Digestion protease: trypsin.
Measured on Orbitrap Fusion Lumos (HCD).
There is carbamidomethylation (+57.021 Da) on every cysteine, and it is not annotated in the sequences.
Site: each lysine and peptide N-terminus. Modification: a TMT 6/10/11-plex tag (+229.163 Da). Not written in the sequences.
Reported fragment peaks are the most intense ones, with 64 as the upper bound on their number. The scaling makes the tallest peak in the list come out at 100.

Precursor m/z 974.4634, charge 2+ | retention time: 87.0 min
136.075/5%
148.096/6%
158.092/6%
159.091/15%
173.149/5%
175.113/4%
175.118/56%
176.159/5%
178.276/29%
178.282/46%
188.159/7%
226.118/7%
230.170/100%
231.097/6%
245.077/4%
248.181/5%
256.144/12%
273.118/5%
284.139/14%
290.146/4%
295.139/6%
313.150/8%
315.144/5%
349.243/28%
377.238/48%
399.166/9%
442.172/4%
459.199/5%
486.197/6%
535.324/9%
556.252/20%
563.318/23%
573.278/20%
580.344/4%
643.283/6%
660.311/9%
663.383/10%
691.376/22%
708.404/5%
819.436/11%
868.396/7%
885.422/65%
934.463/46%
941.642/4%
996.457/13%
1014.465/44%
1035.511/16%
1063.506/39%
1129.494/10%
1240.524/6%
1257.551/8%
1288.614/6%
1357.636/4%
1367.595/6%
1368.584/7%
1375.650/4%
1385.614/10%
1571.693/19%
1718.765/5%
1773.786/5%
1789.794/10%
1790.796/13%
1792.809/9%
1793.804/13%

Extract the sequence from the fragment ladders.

The precursor m/z of 974.4634 at charge 2+ translates to a neutral mass of 1946.912 Da.

y ladder (C-terminus first), start = water + proton (19.018):
y1 175.118: +156.100 = R
y2 290.146: +115.028 = D
y4 573.278: +283.132 = tentatively P + W, order unknown
y5 660.311: +87.033 = S
y7 885.422: +225.111 = tentatively P + Q, order unknown
y8 1014.465: +129.043 = E
y9 1129.494: +115.029 = D
y10 1257.551: +128.057 = Q
y11 1385.614: +128.063 = Q
y12 1571.693: +186.079 = W
The gap from the last y ion to the whole peptide (MH+) is 376.23, which corresponds to F with the terminal +229.16

b ions, from the N-terminus, starting at a proton (1.007):
b1 377.238: +376.231 = F with the terminal +229.16
b2 563.318: +186.080 = W
b3 691.376: +128.058 = Q
b4 819.436: +128.060 = Q
b5 934.463: +115.027 = D
b6 1063.506: +129.043 = E
b8 1288.614: +225.108 = tentatively P + Q, order unknown
b9 1375.650: +87.036 = S

These steps get as far as FWQQDE(225.108 Da)S(283.132 Da)DR, leaving the gaps open.

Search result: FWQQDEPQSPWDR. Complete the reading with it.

The gap of 225.108 is PQ, calculated 225.111.
The gap of 283.132 is PW, calculated 283.132.
Total: 1946.911 Da calculated, 1946.912 Da from the precursor.

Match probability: 0.99
Marked peaks:
y1+: 175.118
y2+: 290.146
y4+: 573.278
y5+: 660.311
y7+: 885.422
y8+: 1014.465
y9+: 1129.494
y10+: 1257.551
y11+: 1385.614
y12+: 1571.693
b1+: 377.238
b2+: 563.318
b3+: 691.376
b4+: 819.436
b5+: 934.463
b6+: 1063.506
b8+: 1288.614
b9+: 1375.650
y1-NH3+: 158.092
y2-NH3+: 273.118
y3-NH3+: 459.199
y4-NH3+: 556.252
y5-NH3+: 643.283
y7-NH3+: 868.396
y8-H2O+: 996.457
y10-NH3+: 1240.524
y11-H2O+: 1367.595
y11-NH3+: 1368.584
b9-H2O+: 1357.636
a1+: 349.243
a2+: 535.324
a3+: 663.383
a6+: 1035.511
internal-PQ: 226.118
internal-DE: 245.077
internal-PW-CO: 256.144
internal-PW: 284.139
internal-PQS-H2O: 295.139
internal-PQS: 313.150
internal-WQ: 315.144
internal-PWD: 399.166
internal-SPWD: 486.197
imm W: 159.091
tag ion: 230.170